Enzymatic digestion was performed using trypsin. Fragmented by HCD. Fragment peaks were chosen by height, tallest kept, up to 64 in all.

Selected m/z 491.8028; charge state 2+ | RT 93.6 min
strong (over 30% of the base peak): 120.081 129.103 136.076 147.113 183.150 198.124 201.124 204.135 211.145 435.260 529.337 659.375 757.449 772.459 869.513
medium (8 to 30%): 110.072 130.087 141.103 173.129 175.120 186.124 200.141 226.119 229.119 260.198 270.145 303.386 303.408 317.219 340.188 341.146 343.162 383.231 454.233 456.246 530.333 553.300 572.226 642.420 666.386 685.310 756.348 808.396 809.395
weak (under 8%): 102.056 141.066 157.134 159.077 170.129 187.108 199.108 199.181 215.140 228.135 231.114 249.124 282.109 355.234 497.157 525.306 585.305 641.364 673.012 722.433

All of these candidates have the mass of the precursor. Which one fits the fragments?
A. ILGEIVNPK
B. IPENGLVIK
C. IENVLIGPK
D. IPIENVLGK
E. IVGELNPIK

D. Ion types: b and y; matched: 3 for A, 8 for B, 4 for C, 10 for D and 4 for E.

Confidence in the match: 99%
Matched peaks:
* 102.06 = imm. E
* 129.10 = y1-H2O
* 130.09 = y1-NH3
* 147.11 = y1
* 183.15 = a2
* 186.12 = y2-H2O
* 187.11 = y2-NH3
* 204.14 = y2
* 211.15 = b2
* 317.22 = y3
* 340.19 = int. PIE
* 343.16 = int. ENV
* 435.26 = y8++
* 454.23 = int. PIEN
* 456.25 = int. IENV
* 530.33 = y5
* 553.30 = int. PIENV
* 641.36 = y6-H2O
* 659.38 = y6
* 666.39 = b6
* 772.46 = y7
* 869.51 = y8